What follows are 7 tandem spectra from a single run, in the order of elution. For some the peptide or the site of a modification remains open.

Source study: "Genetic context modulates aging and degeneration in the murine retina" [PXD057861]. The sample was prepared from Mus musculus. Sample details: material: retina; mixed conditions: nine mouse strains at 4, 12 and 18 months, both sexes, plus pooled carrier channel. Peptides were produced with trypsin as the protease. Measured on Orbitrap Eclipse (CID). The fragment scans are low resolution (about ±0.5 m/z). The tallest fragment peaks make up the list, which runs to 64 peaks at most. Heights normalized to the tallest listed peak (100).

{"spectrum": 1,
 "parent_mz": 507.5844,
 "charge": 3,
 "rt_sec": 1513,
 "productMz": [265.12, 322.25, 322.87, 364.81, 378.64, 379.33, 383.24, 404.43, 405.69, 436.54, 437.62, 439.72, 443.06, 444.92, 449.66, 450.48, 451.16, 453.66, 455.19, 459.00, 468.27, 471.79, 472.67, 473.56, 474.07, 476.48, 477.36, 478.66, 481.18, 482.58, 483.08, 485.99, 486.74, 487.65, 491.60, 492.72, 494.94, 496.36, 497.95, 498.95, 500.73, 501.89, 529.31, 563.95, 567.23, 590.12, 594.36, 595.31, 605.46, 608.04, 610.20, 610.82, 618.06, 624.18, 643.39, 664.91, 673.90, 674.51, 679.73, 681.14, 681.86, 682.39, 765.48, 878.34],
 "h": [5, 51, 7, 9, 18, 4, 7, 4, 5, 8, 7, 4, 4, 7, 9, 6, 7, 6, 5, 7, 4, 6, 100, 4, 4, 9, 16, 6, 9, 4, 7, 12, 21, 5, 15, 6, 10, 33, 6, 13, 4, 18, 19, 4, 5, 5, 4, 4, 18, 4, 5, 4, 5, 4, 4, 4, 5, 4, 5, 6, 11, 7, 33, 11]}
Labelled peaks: y4 (477.36), y5 +Q (605.46), y6 +C(cam) (765.48), y7 +L (878.34), y8++ +N (496.36), b2 +(tmtpro)-SH (529.31), b3 +N (643.39), b3++ (322.25), p-H2O+++ (501.89)
ID: (tmtpro)-SHNLC(cam)QAC(cam)AR
Estimated probability: 99%
Molecular formula: C54[13C]7H102N20[15N]2O19S2
From protein: E3 ubiquitin-protein ligase TRIM9 (Trim9, Q8C7M3)
Residues: 26-35

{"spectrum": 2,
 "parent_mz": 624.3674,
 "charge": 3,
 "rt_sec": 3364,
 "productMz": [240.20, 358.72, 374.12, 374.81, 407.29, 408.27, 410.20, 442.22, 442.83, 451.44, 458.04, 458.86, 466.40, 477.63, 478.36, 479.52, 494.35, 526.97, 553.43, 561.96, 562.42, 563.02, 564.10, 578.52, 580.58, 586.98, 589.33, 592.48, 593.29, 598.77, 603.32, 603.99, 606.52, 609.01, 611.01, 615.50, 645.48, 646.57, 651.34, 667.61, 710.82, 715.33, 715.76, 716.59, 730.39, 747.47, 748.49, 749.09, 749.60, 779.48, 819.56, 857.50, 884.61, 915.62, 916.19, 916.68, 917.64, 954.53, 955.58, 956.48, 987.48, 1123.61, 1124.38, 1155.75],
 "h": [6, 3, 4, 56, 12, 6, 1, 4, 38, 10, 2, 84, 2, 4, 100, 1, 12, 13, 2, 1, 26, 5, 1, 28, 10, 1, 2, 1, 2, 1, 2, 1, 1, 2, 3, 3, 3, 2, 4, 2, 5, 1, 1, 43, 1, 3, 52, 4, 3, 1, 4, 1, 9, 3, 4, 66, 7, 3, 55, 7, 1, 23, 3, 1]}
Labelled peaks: y1 +K(tmtpro) (451.44), y2 +E (580.58), y3 +A (651.34), y4 +P (748.49), y4++ (374.81), y5 +A (819.56), y6 +P (916.68), y6++ (458.86), y7++ +A (494.35), y9++ +PA (578.52), b2 +(tmtpro)-TA (477.63), b4 +PA (645.48), b5 +A (716.59), b6++ +P (407.29), b7 +A (884.61), b7++ (442.83), b8 +A (955.58), b8++ (478.36), b9++ +P (526.97), b10 +A (1123.61), b11++ +P (611.01), b10++ or y2-H2O (562.42), y6 13C (917.64), b8 13C (956.48)
ID: (tmtpro)-TAPAAPAAPAPAEK(tmtpro)
Estimated probability: 99%
Molecular formula: C72[13C]14H141N17[15N]4O24
From protein: Histone H1.4 (H1-4, P43274)
Residues: 4-17

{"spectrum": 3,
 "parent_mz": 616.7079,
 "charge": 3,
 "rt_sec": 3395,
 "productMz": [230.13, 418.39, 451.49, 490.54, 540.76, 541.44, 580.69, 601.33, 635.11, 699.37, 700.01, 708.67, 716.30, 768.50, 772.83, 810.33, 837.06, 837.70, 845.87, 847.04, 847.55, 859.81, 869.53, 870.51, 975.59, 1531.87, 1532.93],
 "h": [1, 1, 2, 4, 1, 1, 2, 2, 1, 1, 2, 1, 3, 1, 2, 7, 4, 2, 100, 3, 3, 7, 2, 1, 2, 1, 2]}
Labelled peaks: y1 +K(tmtpro) (451.49), y2 +E (580.69), y4 +GM (768.50), y5 +T (869.53), y7++ +K(tmtpro)E (716.30), b1 +(tmtpro)-L (418.39), b3++ +K(tmtpro)E (490.54)
ID: (tmtpro)-LK(tmtpro)ETGMEK(tmtpro)
Estimated probability: 85%
Could also be: other (15%)
Molecular formula: C63[13C]21H145N13[15N]6O23S
From protein: Beta-crystallin B2 (Crybb2, P62696)
Residues: 41-48

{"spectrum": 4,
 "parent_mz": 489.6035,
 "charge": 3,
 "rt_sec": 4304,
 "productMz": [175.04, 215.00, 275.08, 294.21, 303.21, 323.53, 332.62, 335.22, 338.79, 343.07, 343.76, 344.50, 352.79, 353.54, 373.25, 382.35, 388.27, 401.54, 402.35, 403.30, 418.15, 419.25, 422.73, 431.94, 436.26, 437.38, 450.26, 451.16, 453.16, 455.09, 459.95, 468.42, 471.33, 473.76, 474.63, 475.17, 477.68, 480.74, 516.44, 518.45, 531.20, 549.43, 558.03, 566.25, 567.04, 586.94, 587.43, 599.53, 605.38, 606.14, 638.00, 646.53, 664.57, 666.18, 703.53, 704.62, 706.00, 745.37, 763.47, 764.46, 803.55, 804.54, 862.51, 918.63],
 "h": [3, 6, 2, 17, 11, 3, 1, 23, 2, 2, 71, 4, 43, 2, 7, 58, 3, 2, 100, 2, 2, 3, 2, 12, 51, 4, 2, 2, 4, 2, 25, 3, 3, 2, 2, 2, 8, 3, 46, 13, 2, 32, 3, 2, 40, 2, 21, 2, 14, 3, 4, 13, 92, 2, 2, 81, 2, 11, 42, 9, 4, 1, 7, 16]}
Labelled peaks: y2 +C(cam)R (335.22), y3 +T (436.26), y4 +L (549.43), y5 +D (664.57), y6 +V (763.47), y6++ (382.35), y7 +V (862.51), y7++ (431.94), b2 +(tmtpro)-NV (518.45), b3 +S (605.38), b3++ (303.21), b4 +V (704.62), b4++ (352.79), b5 +V (803.55), b5++ (402.35), b6 +D (918.63), b6++ (459.95), b7++ +L (516.44), b8++ +T (567.04), y6-H2O++ (373.25), b3-H2O (587.43), b8-H2O++ (558.03), b9-H2O++ (638.00), y3 13C (437.38), y6 13C (764.46), b5 13C (804.54)
ID: (tmtpro)-NVSVVDLTC(cam)R
Estimated probability: 99%
Molecular formula: C55[13C]7H108N16[15N]2O20S

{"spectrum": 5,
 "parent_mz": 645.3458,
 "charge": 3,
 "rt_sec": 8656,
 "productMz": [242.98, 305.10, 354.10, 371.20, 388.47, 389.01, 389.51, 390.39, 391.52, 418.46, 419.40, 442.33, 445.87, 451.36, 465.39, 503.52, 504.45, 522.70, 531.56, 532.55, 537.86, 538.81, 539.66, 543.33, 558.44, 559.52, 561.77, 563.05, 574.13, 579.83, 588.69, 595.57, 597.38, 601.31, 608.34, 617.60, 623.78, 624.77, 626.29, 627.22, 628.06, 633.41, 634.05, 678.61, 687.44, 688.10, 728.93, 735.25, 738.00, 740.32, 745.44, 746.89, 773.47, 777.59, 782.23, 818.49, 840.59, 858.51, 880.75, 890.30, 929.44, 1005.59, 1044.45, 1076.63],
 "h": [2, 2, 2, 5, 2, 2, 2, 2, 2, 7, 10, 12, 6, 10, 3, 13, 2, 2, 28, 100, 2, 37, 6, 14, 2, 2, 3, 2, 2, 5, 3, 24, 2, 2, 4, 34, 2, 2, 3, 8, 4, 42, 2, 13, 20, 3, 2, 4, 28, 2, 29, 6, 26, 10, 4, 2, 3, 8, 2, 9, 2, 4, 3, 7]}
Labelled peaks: y3 +QSH (371.20), y4 +A (442.33), y5 +T (543.33), y7 +TT (745.44), y8 +I (858.51), y9 +A (929.44), y9++ (465.39), y10 +D (1044.45), b1 +(tmtpro)-I (418.46), b3 +ME (678.61), b4 +V (777.59), b6 +ID (1005.59), b6++ (503.52), b7 +A (1076.63), b7++ (538.81), b8++ +I (595.57), b14++ (890.30), y6-H2O (626.29), b2-H2O (531.56), b10-H2O++ (687.44), b11-H2O++ (738.00), b12-H2O++ (773.47), a1 (390.39)
ID: (tmtpro)-IMEVIDAITTTAQSH
Estimated probability: 99%
Molecular formula: C77[13C]7H141N19[15N]2O28S
From protein: ATP-dependent 6-phosphofructokinase, liver type (Pfkl, P12382)
Residues: 185-199

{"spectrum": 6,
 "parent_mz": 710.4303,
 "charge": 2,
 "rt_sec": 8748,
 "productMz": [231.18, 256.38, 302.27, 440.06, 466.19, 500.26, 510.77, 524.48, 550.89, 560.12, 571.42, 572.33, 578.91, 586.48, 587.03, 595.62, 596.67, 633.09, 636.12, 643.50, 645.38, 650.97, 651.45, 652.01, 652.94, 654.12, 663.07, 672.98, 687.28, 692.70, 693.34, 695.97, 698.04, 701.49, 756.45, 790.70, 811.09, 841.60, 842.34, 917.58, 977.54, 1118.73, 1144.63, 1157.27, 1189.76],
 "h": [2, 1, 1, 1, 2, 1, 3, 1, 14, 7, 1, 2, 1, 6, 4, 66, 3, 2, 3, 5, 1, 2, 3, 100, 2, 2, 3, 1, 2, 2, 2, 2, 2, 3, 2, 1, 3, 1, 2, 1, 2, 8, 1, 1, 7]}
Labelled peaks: b7 (1118.73), b8 +A (1189.76), b2-H2O (586.48), p-H2O++ (701.49)
ID: (tmtpro)-WISLNTVALV
Estimated probability: 45%
Could also be: other (55%)

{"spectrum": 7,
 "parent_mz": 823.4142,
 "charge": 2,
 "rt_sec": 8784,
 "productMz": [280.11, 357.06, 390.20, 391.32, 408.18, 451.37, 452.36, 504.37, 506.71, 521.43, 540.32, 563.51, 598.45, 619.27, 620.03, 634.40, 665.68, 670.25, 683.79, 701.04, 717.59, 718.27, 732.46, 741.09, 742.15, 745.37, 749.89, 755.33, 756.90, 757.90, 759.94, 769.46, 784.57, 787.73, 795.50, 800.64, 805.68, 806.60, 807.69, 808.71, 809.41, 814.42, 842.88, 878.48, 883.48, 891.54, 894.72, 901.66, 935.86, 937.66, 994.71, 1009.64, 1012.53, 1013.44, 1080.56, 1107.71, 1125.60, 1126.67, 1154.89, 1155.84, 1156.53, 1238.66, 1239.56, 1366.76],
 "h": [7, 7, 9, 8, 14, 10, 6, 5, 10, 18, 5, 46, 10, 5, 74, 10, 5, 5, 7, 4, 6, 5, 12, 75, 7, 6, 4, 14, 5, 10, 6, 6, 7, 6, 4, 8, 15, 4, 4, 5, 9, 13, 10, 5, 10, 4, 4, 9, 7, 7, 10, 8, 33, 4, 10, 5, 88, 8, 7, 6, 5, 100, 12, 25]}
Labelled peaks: y2 +NF (280.11), y3 +Q (408.18), y4 +I (521.43), y5 +I (634.40), y7 +QE (891.54), b1 +(tmtpro)-F (452.36), b4 +GDM (755.33), b5 +Q (883.48), b6 +E (1012.53), b7 +I (1125.60), b8 +I (1238.66), b9 +Q (1366.76), y3-H2O (390.20), y4-NH3 (504.37), y6-H2O (745.37), b7-H2O (1107.71), p-H2O++ (814.42), b6 13C (1013.44), b7 13C (1126.67), b8 13C (1239.56)
ID: (tmtpro)-FGDMQEIIQNF
Estimated probability: 99%
Molecular formula: C68[13C]7H113N15[15N]2O22S